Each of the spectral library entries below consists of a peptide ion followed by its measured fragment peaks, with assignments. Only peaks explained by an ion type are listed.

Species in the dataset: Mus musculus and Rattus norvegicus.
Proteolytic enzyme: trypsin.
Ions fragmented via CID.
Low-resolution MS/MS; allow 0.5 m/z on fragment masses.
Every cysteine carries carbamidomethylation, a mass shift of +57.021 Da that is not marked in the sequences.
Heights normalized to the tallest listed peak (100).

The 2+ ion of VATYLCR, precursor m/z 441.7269
171.0 (23.34) <b2>
175.0 (9.62) <y1>
272.1 (10.47) <b3>
306.2 (12.92) <y4++>
335.2 (24.72) <y2>
417.3 (13.17) <b4-H2O>
448.2 (82.88) <y3>
530.3 (12.20) <b5-H2O>
611.3 (57.84) <y4>
708.4 (9.71) <b6>
712.3 (100.00) <y5>
765.3 (13.91) <y6-H2O>
783.3 (9.69) <y6>
Estimated probability: 99%